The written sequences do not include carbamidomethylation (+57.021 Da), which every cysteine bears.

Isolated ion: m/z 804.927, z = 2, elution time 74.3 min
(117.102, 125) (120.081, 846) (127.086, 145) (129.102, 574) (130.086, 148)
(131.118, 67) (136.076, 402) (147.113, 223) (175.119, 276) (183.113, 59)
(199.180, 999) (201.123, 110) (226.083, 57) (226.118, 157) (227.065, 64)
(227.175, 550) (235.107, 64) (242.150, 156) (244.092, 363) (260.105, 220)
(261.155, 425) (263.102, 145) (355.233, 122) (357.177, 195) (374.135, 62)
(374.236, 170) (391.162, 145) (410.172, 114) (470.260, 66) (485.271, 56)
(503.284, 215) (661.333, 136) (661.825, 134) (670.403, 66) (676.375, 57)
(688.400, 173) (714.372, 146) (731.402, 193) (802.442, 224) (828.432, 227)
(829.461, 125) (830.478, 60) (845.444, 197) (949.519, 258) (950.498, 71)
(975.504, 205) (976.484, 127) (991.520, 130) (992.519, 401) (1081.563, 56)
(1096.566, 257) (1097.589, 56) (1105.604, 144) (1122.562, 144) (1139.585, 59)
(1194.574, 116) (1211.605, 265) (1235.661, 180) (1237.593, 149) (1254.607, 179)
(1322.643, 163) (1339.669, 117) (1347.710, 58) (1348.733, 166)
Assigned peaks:
147.113: y1+
261.155: y2+
374.236: y3+
503.284: y4+
731.402: y6+
845.444: y7+
992.519: y8+
1139.585: y9+
1254.607: y10+
227.175: b2+
355.233: b3+
470.260: b4+
129.102: y1-H2O+
130.086: y1-NH3+
485.271: y4-H2O+
714.372: y6-NH3+
1122.562: y9-NH3+
1237.593: y10-NH3+
199.180: a2+
235.107: int DF-CO
242.150: int LQ
244.092: int QD
263.102: int DF
357.177: int LQD
391.162: int QDF
410.172: int DFF
120.081: immonium F
Proposed peptides: {"LLQDFFNGK[Carbamyl]ELNK": "high"}
Elemental formula: C73H113N19O22 | Calculated mass: 1607.8308 Da | Precursor neutral mass: 1607.839 Da | Order not fixed by the main ion series: G8-K9

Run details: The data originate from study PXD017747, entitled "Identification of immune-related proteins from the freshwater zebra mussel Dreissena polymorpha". Organism(s): Dreissena polymorpha. Enzyme used for proteolysis: trypsin. MS/MS acquired on Q Exactive HF.